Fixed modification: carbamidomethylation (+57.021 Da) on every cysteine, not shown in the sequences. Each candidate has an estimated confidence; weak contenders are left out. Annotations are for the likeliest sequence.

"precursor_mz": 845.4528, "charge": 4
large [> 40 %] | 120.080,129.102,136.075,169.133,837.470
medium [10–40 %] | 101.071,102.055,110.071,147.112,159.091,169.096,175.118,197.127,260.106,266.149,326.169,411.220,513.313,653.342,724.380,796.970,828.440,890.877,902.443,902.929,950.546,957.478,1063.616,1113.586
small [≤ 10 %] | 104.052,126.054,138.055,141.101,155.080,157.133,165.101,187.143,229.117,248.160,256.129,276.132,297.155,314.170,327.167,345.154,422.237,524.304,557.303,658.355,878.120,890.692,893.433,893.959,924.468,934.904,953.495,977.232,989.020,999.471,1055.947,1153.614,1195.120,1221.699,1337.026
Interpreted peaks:
147.112: y1 +K
248.160: y2 +T
411.220: y3 +Y
524.304: y4 +I
653.342: y5 +E
724.380: y6 +A
837.470: y7 +L
950.546: y8 +L
1063.616: y9 +L
1221.699: y11 +SA
256.129: b3 +SAP
327.167: b4 +A
129.102: y1-H2O
422.237: b5-H2O
314.170: int. LAE
345.154: int. LAC
102.055: immonium E
104.052: immonium M
120.080: immonium F
136.075: immonium Y
Top hit: SAPALACGNAMIFKPSPFTPVSALLLAEIYTK
Confidence: very likely, 90%
Could also be: none in contention
Formula: C156H248N36O43S2
Error: +1.6 ppm
Matched intensity: 46%
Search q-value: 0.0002
Protein: 4-trimethylaminobutyraldehyde dehydrogenase (Aldh9a1, Q9JLJ2)
Protein positions: 167-198
Taxon: Mus musculus
Observed mass: 3377.782 Da

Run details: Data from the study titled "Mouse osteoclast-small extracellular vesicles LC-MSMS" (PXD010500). Biological source: Mus musculus. Proteomic profiling of small extracellular vesicles secreted by maturing osteoclasts differentiated from the mouse RAW264.7 cell line with RANKL and M-CSF. A single run of the vesicle fraction was analyzed to catalogue vesicle proteins. Recorded for this sample: strain: RAW264.7; material: small extracellular vesicles from maturing osteoclasts; treatment: RANKL 100 ng/mL and M-CSF 10 ng/mL; medium: alpha-MEM with 10% FBS; extract: 100,000 g pellet, tryptic digest. Digestion: trypsin. Mass spectrometer used: Q Exactive.